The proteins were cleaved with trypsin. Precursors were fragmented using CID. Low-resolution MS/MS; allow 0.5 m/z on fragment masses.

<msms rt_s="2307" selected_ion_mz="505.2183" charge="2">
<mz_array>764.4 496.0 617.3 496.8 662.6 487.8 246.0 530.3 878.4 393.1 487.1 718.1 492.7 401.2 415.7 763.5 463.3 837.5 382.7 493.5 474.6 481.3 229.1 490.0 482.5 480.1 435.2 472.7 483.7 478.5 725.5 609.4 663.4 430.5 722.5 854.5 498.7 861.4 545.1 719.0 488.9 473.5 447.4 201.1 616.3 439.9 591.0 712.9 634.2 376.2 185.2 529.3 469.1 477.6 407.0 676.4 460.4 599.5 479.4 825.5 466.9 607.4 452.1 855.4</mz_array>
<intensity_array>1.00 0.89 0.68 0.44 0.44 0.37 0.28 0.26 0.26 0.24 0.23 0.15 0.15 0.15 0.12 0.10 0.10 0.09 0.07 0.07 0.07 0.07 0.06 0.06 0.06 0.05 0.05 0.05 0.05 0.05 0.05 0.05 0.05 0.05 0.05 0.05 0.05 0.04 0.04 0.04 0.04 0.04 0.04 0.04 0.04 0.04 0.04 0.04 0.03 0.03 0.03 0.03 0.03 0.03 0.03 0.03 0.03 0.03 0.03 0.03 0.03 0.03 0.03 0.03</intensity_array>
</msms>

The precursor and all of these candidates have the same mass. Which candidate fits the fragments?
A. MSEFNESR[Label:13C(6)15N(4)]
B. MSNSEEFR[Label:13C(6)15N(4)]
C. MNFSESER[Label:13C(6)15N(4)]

Option C, MNFSESER[Label:13C(6)15N(4)]. Matched b and y ions: 7 for A, 4 for B and 13 for C.

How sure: confident
Fragment matches: y6 at 764.4, parent-H2O^2 at 496.0, y5 at 617.3, b2 at 246.0, y4 at 530.3, y7 at 878.4, b3 at 393.1, y3 at 401.2, b4-NH3 at 463.3, b2-NH3 at 229.1, b4 at 480.1, b5 at 609.4, y7-NH3 at 861.4, b3-NH3 at 376.2, y1 at 185.2